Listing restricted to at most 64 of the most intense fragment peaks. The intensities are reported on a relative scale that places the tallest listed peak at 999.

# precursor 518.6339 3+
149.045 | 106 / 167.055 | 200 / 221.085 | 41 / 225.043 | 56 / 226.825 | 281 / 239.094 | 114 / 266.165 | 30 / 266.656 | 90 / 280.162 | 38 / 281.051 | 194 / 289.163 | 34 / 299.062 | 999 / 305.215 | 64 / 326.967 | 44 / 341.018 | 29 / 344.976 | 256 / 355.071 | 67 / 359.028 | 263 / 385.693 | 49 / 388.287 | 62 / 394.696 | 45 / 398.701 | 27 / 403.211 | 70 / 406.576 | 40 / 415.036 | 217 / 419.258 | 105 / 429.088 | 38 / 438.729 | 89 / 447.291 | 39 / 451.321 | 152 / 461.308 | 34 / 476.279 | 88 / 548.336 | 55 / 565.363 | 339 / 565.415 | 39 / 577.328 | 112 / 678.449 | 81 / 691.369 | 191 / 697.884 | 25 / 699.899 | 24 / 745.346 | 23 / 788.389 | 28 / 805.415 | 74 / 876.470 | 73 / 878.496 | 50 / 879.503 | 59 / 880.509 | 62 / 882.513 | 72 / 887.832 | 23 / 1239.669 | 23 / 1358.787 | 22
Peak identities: y2+ at 565.36, b4+ at 691.37, y1+ at 451.32, b3+ at 577.33, b1+ at 419.26, b2+ at 476.28, y3+ at 678.45, b5+ at 805.42, whole tag at 305.22, y2-NH3+ at 548.34, b5-NH3+ at 788.39
Peptide: (+304.21)-NGTNNALNK(+304.21)
Conf.: 99%
Competing matches: none
PTMs: a TMTpro tag on the N-terminus and a TMTpro tag on K9
Calculated mass: 1552.8818 Da
Precursor mass error: -1.3 ppm
Backbone bonds with an ion: 8 of 8
Organism: Bdellovibrio bacteriovorus
Precursor neutral mass: 1552.880 Da

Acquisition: The sample originates from Bdellovibrio bacteriovorus HD100. Sample conditions: strain: HD100 and K-12 MG1655; material: cell pellet; genotype: wild type; medium: Ca/HEPES buffer. Protein digestion was performed with trypsin. The instrument was Orbitrap Fusion Lumos.